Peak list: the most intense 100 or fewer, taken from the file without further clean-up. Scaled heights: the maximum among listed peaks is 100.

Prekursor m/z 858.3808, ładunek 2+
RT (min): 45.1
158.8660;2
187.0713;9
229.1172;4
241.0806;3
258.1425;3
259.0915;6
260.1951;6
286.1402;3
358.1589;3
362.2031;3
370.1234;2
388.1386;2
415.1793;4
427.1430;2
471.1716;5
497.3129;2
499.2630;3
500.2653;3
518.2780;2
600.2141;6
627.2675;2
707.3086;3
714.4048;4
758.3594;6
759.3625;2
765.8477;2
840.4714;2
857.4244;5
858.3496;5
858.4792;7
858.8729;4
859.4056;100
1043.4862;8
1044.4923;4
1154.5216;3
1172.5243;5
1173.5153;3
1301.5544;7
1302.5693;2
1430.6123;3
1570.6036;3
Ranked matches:
1) GEVEEEGEVC(+57.02)VHSQK 0.99
Modified residues: carbamidomethylation on C10
Formula: C69H110N20O29S
Calculated monoisotopic mass: 1714.7468 Da
Intensity explained: 32%
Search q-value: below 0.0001
Protein: Beta sliding clamp (dnaN, O67725)
Protein's organism: Aquifex aeolicus
Observed mass: 1714.747 Da
Order not fixed by the main ion series: G1-E2, G7-V9, C10-V11, S13-K15
Peak assignments: 187.0713 (b2) | 1043.4862 (y9) | 1301.5544 (y11) | 259.0915 (internal EE) | 758.3594 (y6) | 1172.5243 (y10) | 1044.4923 (y9 iso1) | 415.1793 (b4) | 229.1172 (internal EV) | 358.1589 (internal EVE) | 362.2031 (y3) | 286.1402 (b3) | 241.0806 (internal EE-H2O) | 499.2630 (y4) | 707.3086 (y12-NH3++) | 1430.6123 (y12) | 258.1425 (a3) | 1154.5216 (y10-H2O) | 759.3625 (y6 iso1)

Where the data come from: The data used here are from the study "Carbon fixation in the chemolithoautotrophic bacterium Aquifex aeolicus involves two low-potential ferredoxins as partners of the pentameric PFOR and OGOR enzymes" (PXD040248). Sample organism: Aquifex aeolicus. Experimental condition: strain: VF5; material: cells; medium: SME mineral medium with thiosulfate under H2/CO2; time: late exponential phase; extract: total protein extract (5% SDS), S-Trap digestion. Proteins were cut into peptides with trypsin. Instrument: Q Exactive (fragmentation by HCD).